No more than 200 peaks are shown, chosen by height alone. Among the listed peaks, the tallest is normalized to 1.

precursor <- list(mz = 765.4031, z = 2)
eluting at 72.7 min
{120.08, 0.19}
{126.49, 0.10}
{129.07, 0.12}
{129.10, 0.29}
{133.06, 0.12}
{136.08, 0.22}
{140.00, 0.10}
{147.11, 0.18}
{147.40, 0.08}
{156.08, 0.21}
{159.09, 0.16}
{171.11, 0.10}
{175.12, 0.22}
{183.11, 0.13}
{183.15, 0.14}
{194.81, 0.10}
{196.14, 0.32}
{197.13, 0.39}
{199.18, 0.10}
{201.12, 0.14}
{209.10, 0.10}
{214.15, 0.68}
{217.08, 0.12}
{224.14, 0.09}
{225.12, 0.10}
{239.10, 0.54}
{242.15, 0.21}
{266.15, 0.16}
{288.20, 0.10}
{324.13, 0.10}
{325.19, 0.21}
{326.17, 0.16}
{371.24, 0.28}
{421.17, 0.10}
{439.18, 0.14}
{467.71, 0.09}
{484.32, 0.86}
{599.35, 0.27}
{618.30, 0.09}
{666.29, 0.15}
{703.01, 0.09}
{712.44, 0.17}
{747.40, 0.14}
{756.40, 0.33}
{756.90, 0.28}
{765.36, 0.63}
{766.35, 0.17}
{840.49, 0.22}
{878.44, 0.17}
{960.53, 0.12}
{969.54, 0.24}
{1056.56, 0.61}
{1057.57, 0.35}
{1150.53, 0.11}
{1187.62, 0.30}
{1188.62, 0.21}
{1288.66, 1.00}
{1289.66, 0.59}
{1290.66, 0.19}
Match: QITMSEQLDLPVR
Reliability: firm
Modified residues: none
Calculated mass: 1528.7919 Da
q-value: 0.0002
Protein's organism: Homo sapiens
Specificity: one end was not made by the enzyme
Order not shown by the fragments: Q1-I2, P11-V12
Matched peaks: 175.12 y(1), 197.13 int(PV), 214.15 a(2), 217.08 int(SE), 224.14 b(2)-H2O, 225.12 b(2)-NH3, 242.15 b(2), 325.19 b(3)-H2O, 326.17 b(3)-NH3, 371.24 y(3), 484.32 y(4), 599.35 y(5), 712.44 y(6), 756.40 precursor-H2O^2+, 756.90 precursor-H2O^2+ M+1, 840.49 y(7), 969.54 y(8), 1056.56 y(9), 1057.57 y(9) M+1, 1187.62 y(10), 1188.62 y(10) M+1, 1288.66 y(11), 1289.66 y(11) M+1, 1290.66 y(11) M+2

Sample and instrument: The sample comes from Homo sapiens. Study of adaptive kinome responses to the farnesyltransferase inhibitor tipifarnib in an HRAS Q61K mutant fusion-negative rhabdomyosarcoma cell line. Cells were exposed to 100 nM tipifarnib for 24 or 48 hours, and active kinases were captured by multiplexed kinase inhibitor beads for LC-MS profiling. Sample details: strain: SMS-CTR; material: rhabdomyosarcoma cell line; genotype: HRAS Q61K mutant; extract: multiplexed kinase inhibitor bead enrichment. The digesting enzyme was trypsin. Instrument: Q Exactive HF; fragmentation: HCD.